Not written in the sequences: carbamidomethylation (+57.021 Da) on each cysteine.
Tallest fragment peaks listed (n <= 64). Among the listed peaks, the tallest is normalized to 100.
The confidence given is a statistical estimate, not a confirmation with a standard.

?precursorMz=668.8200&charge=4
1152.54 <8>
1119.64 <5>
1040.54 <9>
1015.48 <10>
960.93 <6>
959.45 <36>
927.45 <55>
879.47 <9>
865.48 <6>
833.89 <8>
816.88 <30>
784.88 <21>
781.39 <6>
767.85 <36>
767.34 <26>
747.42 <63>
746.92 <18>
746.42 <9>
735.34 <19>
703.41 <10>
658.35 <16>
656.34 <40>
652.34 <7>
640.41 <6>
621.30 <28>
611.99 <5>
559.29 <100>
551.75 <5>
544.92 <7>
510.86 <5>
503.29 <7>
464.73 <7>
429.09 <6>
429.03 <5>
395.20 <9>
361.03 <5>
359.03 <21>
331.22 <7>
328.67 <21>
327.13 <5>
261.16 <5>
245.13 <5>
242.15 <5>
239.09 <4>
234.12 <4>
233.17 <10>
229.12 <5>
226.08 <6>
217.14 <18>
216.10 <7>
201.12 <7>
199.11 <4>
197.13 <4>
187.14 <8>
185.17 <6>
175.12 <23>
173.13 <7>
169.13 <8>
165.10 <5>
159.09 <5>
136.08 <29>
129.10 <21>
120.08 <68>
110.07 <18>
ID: SRVTDPVGDIVSFM(+15.99)HSFEEKYGR (90%)
Modifications: oxidation on M14
Chemical formula: C117H178N32O38S
Intensity explained: 63%
Bonds covered: 13 of 22
Taxon: Homo sapiens
Observed mass: 2671.251 Da
Order not fixed by the main ion series: S1-D5, G8-D9, S12-M14, E19-K20, Y21-G22
Peak annotations: imm. H 110.07, imm. F 120.08, imm. Y 136.08, PV-CO internal 169.13, VT-CO internal 173.13, y(1) 175.12, PV internal 197.13, VT internal 201.12, DI internal 229.12, b(6)^2 328.67, y(3) 395.20, y(7)^2 464.73, y(13)^3 544.92, b(5) 559.29, y(5) 652.34, b(6) 656.34, y(12)-CH4SO^2 735.34, y(12)^2 767.34, y(12)^2 isotope 767.85, y(6) 781.39, y(13)-CH4SO^2 784.88, y(13)^2 816.88, b(9) 927.45, y(16)^2 959.45, y(8) 1015.48, b(10) 1040.54, y(9) 1152.54

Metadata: Species of origin: Homo sapiens. Digestion protease: trypsin. Ion dissociation was performed by HCD.